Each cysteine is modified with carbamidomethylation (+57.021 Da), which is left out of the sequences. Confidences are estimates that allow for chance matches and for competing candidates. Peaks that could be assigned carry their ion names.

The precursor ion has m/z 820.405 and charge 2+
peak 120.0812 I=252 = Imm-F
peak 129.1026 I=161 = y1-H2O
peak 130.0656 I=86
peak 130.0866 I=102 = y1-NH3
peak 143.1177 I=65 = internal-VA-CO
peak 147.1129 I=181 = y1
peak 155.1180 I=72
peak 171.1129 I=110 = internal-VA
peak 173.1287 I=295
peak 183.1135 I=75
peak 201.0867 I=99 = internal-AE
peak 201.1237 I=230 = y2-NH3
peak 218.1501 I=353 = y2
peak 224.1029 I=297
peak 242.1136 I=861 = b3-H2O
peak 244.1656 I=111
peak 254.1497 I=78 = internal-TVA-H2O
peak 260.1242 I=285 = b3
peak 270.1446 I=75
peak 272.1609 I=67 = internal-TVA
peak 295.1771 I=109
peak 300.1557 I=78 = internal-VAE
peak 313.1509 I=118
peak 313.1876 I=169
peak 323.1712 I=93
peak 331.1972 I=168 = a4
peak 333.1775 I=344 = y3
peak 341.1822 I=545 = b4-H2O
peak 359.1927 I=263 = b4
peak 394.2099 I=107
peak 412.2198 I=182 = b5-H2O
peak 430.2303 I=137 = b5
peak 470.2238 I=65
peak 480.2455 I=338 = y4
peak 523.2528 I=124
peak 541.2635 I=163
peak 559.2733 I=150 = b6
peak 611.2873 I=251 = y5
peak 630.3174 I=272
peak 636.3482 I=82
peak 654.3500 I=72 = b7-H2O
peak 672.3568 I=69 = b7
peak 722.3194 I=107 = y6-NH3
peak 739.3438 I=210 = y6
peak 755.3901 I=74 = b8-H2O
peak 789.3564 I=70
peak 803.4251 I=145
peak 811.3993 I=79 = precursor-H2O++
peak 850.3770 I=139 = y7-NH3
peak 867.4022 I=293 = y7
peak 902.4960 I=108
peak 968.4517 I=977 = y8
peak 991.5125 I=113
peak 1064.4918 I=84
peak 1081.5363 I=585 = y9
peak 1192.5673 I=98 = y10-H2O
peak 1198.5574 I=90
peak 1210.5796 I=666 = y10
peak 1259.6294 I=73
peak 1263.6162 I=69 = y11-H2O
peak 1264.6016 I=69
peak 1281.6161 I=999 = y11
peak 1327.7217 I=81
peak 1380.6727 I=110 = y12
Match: ASTVAELTQQMFDAK (confident, 99%)
PTMs: none
Calculated monoisotopic mass: 1638.7923 Da
Matched intensity: 76%
Taxon: Pristionchus pacificus
Order not fixed by the main ion series: A1-T3

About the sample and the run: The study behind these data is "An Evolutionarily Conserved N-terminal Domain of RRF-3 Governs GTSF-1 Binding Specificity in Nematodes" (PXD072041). Species listed for the study: Caenorhabditis briggsae and Pristionchus pacificus. The sample: material: whole animals (gravid adults); genotype: wild type; treatment: IgG control (rabbit IgG); time: adult; extract: immunoprecipitation. Cleavage enzyme: trypsin. These are HCD spectra acquired on Q Exactive Plus.